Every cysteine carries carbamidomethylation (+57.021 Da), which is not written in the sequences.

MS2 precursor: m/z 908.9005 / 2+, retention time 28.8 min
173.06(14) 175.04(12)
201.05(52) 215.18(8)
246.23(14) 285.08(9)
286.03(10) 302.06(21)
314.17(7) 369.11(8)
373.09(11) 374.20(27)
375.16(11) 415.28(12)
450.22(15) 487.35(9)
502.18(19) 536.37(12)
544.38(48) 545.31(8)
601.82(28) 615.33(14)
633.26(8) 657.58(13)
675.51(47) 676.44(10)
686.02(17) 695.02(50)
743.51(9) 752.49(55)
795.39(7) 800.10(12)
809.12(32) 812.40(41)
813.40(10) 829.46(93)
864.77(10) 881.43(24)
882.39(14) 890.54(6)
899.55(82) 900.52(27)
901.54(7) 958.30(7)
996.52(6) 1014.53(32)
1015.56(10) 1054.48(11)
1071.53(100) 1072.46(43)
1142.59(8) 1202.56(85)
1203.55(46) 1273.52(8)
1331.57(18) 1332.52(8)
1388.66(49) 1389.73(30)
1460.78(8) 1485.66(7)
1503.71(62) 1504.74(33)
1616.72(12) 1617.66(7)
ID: AEIDGEMGDSHMGLQAR, probability 0.99
Chemical formula: C72H117N23O28S2 | Calculated monoisotopic mass: 1815.7880 Da | Precursor mass error: -0.8 ppm | Bonds covered: 15 of 16 | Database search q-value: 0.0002
Fragment matches: 173.06 (a2); 175.04 (y1); 201.05 (b2); 246.23 (y2); 314.17 (b3); 374.20 (y3); 450.22 (y8^2+); 487.35 (y4); 536.37 (y10^2+); 544.38 (y5); 545.31 (y5 isotope); 601.82 (y11^2+); 615.33 (b6); 675.51 (y6); 676.44 (y6 isotope); 686.02 (y13-H2O^2+); 695.02 (y13^2+); 743.51 (y14-H2O^2+); 752.49 (y14^2+); 795.39 (y7-NH3); 800.10 (y15-H2O^2+); 809.12 (y15^2+); 812.40 (y7); 813.40 (y7 isotope); 881.43 (y8-H2O); 882.39 (y8-H2O isotope); 890.54 (a9); 899.55 (y8); 900.52 (y8 isotope); 996.52 (y9-H2O); 1014.53 (y9); 1015.56 (y9 isotope); 1054.48 (y10-NH3); 1071.53 (y10); 1072.46 (y10 isotope); 1142.59 (b11); 1202.56 (y11); 1203.55 (y11 isotope); 1273.52 (b12); 1331.57 (y12); 1332.52 (y12 isotope); 1388.66 (y13); 1389.73 (y13 isotope); 1485.66 (y14-H2O); 1503.71 (y14); 1504.74 (y14 isotope); 1616.72 (y15); 1617.66 (y15 isotope)

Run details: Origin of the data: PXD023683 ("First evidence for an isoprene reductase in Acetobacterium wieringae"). Experimental condition: organism: enrichment culture (Acetobacterium wieringae and Comamonas sp.); material: cells; medium: H2/bicarbonate minimal medium; treatment: isoprene; time: 10 days. For digestion, trypsin was used. Fragmentation was carried out by HCD, with Orbitrap Fusion Lumos as the instrument. Expect fragment mass errors of up to 0.5 m/z.